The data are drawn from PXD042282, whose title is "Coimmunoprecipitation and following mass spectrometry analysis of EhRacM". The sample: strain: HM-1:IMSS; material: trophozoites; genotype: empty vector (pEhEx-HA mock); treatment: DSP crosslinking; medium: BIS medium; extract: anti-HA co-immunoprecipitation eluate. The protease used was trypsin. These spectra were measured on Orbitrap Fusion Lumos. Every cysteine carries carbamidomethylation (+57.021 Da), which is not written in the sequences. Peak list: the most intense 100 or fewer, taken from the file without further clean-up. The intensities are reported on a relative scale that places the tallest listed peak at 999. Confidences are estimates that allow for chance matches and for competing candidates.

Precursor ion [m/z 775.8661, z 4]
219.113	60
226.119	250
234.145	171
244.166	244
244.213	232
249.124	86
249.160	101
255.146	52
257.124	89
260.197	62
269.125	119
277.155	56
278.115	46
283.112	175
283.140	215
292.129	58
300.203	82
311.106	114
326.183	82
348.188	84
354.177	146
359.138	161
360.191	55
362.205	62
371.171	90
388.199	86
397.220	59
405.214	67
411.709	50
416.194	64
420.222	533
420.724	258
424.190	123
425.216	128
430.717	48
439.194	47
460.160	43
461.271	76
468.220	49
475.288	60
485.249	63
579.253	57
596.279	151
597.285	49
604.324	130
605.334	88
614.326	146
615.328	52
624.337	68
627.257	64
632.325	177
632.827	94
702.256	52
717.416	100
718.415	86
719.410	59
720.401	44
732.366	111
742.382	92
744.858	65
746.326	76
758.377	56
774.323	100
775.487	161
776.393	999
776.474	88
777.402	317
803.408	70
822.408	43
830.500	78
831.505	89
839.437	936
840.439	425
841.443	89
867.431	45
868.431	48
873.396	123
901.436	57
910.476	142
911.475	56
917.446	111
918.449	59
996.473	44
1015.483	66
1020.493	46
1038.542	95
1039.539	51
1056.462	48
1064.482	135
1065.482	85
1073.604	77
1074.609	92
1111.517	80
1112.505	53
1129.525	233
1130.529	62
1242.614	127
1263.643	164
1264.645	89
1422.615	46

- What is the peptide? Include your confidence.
  LYQQAGAAGGM[Oxidation]PGGM[Oxidation]PNGFPGAGAAPQGNAQPK
Confidence: 98%

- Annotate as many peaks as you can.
  226.119 = int(PGA) | 244.166 = y2+ | 249.160 = a2+ | 257.124 = int(QAG) | 269.125 = int(PNG) | 277.155 = b2+ | 283.140 = int(PQG) | 354.177 = int(APQG) | 359.138 = int(M[Oxidation]PN) | 405.214 = b3+ | 411.709 = y8-NH3++ | 416.194 = int(PNGF) | 420.222 = y8++ | 420.724 = y8++ isotope | 425.216 = int(PGAGAA) | 468.220 = int(PQGNA) | 596.279 = int(PQGNAQ) | 597.285 = int(PQGNAQ) isotope | 614.326 = y6+ | 615.328 = y6+ isotope | 632.325 = y14++ | 632.827 = y14++ isotope | 732.366 = b7+ | 742.382 = y7+ | 803.408 = b8+ | 822.408 = y8-NH3+ | 839.437 = y8+ | 840.439 = y8+ isotope | 841.443 = y8+ 2nd isotope | 910.476 = y9+ | 911.475 = y9+ isotope | 917.446 = b10+ | 918.449 = b10+ isotope | 1038.542 = y11+ | 1039.539 = y11+ isotope | 1064.482 = b11+ | 1065.482 = b11+ isotope | 1112.505 = y24-NH3++ | 1263.643 = y14+ | 1264.645 = y14+ isotope | 1422.615 = b15+
Another precursor seems to contribute: EEAM[Oxidation]NQIIELQSK (2+, m/z 774.88): 234.145 = y2+ | 362.205 = y3+ | 475.288 = y4+ | 717.416 = y6+ | 830.500 = y7+